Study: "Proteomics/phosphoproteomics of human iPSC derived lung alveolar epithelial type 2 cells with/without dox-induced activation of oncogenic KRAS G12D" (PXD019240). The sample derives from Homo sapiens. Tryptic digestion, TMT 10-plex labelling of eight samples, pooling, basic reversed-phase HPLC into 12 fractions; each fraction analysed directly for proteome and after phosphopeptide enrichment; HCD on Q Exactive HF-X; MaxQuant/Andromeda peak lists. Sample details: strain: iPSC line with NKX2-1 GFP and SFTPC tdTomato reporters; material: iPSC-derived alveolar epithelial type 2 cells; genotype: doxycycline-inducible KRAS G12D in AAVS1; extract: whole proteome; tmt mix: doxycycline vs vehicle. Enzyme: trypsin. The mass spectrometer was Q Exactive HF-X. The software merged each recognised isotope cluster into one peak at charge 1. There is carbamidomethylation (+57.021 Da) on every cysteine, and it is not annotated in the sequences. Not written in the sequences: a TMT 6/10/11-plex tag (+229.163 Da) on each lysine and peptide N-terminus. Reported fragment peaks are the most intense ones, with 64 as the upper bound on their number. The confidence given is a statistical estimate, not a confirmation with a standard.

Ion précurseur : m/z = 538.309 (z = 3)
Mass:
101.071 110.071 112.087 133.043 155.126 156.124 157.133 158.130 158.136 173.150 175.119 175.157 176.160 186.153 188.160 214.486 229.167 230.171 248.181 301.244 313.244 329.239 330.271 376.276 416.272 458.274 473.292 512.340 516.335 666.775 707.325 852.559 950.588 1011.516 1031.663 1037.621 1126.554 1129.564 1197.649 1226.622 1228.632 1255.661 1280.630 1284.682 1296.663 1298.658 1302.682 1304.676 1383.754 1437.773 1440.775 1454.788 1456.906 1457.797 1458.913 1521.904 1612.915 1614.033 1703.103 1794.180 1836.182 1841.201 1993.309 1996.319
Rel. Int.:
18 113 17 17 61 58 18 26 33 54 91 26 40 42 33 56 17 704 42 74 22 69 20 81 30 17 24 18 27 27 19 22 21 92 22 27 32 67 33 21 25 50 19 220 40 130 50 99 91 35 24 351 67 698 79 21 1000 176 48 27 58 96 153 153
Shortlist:
1) VSCSGCKK: 90%
Elemental formula: C59[13C]12H124N15[15N]3O19S2
Cleavages seen: 5 of 7
Protein match: Zinc finger MYM-type protein 4 (ZMYM4, Q5VZL5)
Position in protein: 339-346
Order not fixed by the main ion series: G5-K7
Assigned peaks: {"y(1)": 376.276, "y(4)": 950.588, "y(5)": 1037.621, "y(6)": 1197.649, "y(7)": 1284.682, "b(1)": 329.239, "b(2)": 416.272, "a(1)": 301.244, "precursor": 1612.915, "imm. C(cam)": 133.043, "intact tag": 230.171}